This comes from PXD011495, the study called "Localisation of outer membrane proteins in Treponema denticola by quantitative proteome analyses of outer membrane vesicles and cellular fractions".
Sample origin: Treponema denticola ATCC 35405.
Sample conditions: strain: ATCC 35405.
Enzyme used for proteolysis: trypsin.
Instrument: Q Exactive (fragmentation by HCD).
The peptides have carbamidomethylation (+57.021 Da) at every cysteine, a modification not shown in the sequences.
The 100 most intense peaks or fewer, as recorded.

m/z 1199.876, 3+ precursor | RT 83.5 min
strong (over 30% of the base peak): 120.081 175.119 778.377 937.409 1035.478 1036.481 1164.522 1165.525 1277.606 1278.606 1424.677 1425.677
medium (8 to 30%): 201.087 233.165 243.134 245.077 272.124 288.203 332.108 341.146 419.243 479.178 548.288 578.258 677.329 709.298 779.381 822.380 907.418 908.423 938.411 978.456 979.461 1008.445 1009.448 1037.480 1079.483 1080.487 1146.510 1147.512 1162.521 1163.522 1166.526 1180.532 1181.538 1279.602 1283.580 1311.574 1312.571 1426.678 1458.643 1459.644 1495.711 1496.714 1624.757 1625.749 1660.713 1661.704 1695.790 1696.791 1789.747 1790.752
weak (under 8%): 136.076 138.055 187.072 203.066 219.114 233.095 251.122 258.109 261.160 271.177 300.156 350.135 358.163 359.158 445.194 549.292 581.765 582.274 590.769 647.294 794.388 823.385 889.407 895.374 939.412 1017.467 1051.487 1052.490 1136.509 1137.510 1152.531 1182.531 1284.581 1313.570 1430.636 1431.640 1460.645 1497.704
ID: YREEMIDAATMFSDELAEAFLEGAETEEMIR
P(correct): 99%
Calculated monoisotopic mass: 3596.5997 Da
Explained intensity: 96%
Bonds covered: 26 of 30
Protein match: Elongation factor G 2 (fusA2, Q73NV3)
Taxon: Treponema denticola
Observed mass: 3596.606 Da
Order not fixed by the main ion series: Y1-E4, S13-D14
Interpreted peaks: 120.08 is immonium F | 136.08 is immonium Y | 175.12 is y1 | 187.07 is internal DA | 201.09 is internal AE | 203.07 is internal SD | 219.11 is internal AF | 233.10 is internal TM | 233.17 is internal FL-CO | 243.13 is internal EL | 245.08 is internal DE | 258.11 is internal DAA | 261.16 is internal FL | 271.18 is y2-NH3 | 272.12 is internal AEA | 288.20 is y2 | 300.16 is internal IDA | 332.11 is internal SDE | 350.14 is internal FSD | 358.16 is internal DEL | 359.16 is internal DAAT | 419.24 is y3 | 445.19 is internal SDEL | 479.18 is internal FSDE | 548.29 is y4 | 549.29 is y4 13C | 578.26 is b4 | 581.77 is b10-H2O++ | 590.77 is b10++ | 677.33 is y5 | 709.30 is b5 | 778.38 is y6 | 779.38 is y6 13C | 794.39 is a6 | 822.38 is b6 | 823.39 is b6 13C | 889.41 is y7-H2O | 895.37 is b15++ | 907.42 is y7 | 908.42 is y7 13C | 937.41 is b7 | 938.41 is b7 13C | 939.41 is b7 13C2 | 978.46 is y8 | 979.46 is y8 13C | 1008.45 is b8 | 1009.45 is b8 13C | 1017.47 is y9-H2O | 1035.48 is y9 | 1036.48 is y9 13C | 1037.48 is y9 13C2 | 1051.49 is a9 | 1052.49 is a9 13C | 1079.48 is b9 | 1080.49 is b9 13C | 1146.51 is y10-H2O | 1147.51 is y10-H2O 13C | 1152.53 is a10 | 1162.52 is b10-H2O | 1163.52 is b10-H2O 13C | 1164.52 is y10 | 1165.53 is y10 13C | 1166.53 is y10 13C2 | 1180.53 is b10 | 1181.54 is b10 13C | 1182.53 is b10 13C2 | 1277.61 is y11 | 1278.61 is y11 13C | 1279.60 is y11 13C2 | 1283.58 is a11 | 1284.58 is a11 13C | 1311.57 is b11 | 1312.57 is b11 13C | 1313.57 is b11 13C2 | 1424.68 is y12 | 1425.68 is y12 13C | 1426.68 is y12 13C2 | 1458.64 is b12 | 1459.64 is b12 13C | 1460.65 is b12 13C2 | 1495.71 is y13 | 1496.71 is y13 13C | 1624.76 is y14 | 1625.75 is y14 13C | 1660.71 is b14 | 1661.70 is b14 13C | 1695.79 is y15 | 1696.79 is y15 13C | 1789.75 is b15 | 1790.75 is b15 13C